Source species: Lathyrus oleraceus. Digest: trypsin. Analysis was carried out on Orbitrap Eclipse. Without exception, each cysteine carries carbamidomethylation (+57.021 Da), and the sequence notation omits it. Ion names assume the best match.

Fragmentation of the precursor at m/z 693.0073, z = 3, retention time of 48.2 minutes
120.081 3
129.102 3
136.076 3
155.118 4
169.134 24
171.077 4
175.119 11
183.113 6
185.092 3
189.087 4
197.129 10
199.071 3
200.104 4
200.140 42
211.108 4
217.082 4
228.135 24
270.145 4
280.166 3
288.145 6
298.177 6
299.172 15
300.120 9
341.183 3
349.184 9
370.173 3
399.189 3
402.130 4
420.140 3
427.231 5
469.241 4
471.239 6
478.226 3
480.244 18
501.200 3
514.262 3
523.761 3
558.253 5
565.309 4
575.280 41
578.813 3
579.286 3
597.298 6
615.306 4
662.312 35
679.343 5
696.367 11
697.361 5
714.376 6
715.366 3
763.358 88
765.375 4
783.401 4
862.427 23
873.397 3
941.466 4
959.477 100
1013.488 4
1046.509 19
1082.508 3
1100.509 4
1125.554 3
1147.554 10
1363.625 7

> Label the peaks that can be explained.
959.477 (y(9)), 763.358 (y(7)), 200.140 (a(2)), 575.280 (y(5)), 662.312 (y(6)), 228.135 (b(2)), 169.134 (internal PV-CO), 862.427 (y(8)), 1046.509 (y(10)), 480.244 (y(9)^2), 299.172 (b(3)), 175.119 (y(1)), 696.367 (b(7)-H2O), 1147.554 (y(11)), 197.129 (internal PV), 349.184 (y(3)), 1363.625 (y(13)), 288.145 (y(5)^2), 471.239 (y(9)-H2O^2), 714.376 (b(7)), 597.298 (b(6)-H2O), 298.177 (internal PVT), 558.253 (y(5)-NH3), 427.231 (b(4)), 171.077 (internal ST-H2O), 941.466 (y(9)-H2O), 189.087 (internal ST), 211.108 (b(2)-NH3), 217.082 (internal SE), 200.104 (internal AQ), 1013.488 (b(10)-H2O), 783.401 (b(8)-H2O), 615.306 (b(6)), 514.262 (b(5)), 280.166 (internal PVT-H2O), 478.226 (y(4)), 199.071 (internal SE-H2O), 523.761 (y(10)^2), 185.092 (internal SP)

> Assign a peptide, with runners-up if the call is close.
NLAQSTVSETSPVTSPESSR
Chance of being right: 0.99
Other candidates: none close